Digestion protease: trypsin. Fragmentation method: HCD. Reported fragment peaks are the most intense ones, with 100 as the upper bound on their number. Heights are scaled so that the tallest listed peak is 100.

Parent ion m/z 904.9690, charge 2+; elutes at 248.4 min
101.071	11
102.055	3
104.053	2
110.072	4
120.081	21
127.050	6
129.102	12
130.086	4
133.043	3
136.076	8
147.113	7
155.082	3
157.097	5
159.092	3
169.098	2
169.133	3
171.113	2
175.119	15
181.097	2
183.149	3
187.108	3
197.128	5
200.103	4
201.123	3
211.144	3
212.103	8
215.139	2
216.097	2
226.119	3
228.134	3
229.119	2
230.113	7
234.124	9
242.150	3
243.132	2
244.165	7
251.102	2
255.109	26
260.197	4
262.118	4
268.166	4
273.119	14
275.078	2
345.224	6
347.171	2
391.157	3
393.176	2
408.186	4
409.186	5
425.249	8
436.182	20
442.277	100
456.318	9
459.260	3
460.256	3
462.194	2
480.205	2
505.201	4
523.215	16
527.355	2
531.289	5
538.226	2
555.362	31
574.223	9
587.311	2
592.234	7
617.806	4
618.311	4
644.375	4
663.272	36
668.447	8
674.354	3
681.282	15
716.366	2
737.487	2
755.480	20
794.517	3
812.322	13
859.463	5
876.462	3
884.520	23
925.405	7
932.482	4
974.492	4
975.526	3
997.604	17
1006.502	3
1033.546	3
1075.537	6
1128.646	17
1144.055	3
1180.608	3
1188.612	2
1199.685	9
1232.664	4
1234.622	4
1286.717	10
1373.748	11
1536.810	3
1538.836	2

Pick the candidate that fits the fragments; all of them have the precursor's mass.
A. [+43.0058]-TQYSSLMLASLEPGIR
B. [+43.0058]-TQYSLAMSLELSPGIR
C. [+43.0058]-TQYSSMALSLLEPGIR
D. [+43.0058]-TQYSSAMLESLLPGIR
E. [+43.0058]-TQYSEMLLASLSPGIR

Option D: [+43.0058]-TQYSSAMLESLLPGIR. Per candidate, the matched b and y ions number 10 for A, 12 for B, 14 for C, 19 for D and 9 for E.

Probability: 0.99
Peak assignments: 175.119 = y1; 345.224 = y3; 442.277 = y4; 555.362 = y5; 668.447 = y6; 755.480 = y7; 884.520 = y8; 997.604 = y9; 1128.646 = y10; 1199.685 = y11; 1286.717 = y12; 1373.748 = y13; 1536.810 = y14; 273.119 = b2; 436.182 = b3; 523.215 = b4; 681.282 = b6; 812.322 = b7; 925.405 = b8; 425.249 = y4-NH3; 255.109 = b2-H2O; 505.201 = b4-H2O; 592.234 = b5-H2O; 663.272 = b6-H2O; 408.186 = a3; 155.082 = internal-PG; 171.113 = internal-GI; 183.149 = internal-LP-CO; 201.123 = internal-SL; 211.144 = internal-LP; 215.139 = internal-LE-CO; 243.132 = internal-LE; 251.102 = internal-YS; 268.166 = internal-LPG; 101.071 = imm. Q; 102.055 = imm. E; 104.053 = imm. M; 136.076 = imm. Y